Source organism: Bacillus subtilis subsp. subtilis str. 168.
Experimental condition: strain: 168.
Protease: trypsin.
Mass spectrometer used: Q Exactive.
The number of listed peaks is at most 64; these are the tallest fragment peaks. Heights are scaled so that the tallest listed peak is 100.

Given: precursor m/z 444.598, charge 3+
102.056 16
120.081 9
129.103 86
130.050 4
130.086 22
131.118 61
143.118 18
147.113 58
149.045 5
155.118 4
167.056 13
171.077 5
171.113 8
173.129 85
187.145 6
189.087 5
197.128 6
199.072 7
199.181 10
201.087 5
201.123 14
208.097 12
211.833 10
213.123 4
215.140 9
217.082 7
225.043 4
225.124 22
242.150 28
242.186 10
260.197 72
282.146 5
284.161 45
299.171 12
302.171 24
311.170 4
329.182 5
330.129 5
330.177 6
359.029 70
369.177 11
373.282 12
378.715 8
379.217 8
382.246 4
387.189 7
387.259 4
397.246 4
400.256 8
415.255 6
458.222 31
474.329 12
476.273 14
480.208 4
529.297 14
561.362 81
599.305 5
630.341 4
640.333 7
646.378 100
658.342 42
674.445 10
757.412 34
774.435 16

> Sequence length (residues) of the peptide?
Residue count: 12.

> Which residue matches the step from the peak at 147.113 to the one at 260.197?
A gap of 113.084 fits leucine or isoleucine (L/I), residue mass 113.084.

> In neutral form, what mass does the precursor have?
1330.772 Da, which is the difference m/z − 1.00728 multiplied by 3.

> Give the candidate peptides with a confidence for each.
SIKAEEISTLIK, probability 0.99

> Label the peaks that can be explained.
| m/z | ion |
|---|---|
| 129.103 | y1-18 |
| 173.129 | a2 |
| 561.362 | y5 |
| 260.197 | y2 |
| 147.113 | y1 |
| 284.161 | IST-18 internal |
| 658.342 | b6 |
| 458.222 | KAEE internal |
| 302.171 | IST internal |
| 130.086 | y1-17 |
| 102.056 | immonium E |
| 201.123 | b2 |
| 529.297 | b5 |
| 474.329 | y4 |
| 373.282 | y3 |
| 242.186 | y2-18 |
| 674.445 | y6 |
| 400.256 | b4 |
| 640.333 | b6-18 |
| 187.145 | y3^2+ |
| 415.255 | ISTL internal |
| 330.129 | AEE internal |
| 329.182 | KAE internal |
| 311.170 | KAE-18 internal |
| 382.246 | b4-18 |

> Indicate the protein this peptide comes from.
ATP synthase subunit alpha (atpA, P37808), residues 2 to 13.

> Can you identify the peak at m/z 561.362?
m/z 561.362 is y5: the last 5 residues (STLIK), charge 1+.

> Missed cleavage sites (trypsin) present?
Total missed: 1 (after K3).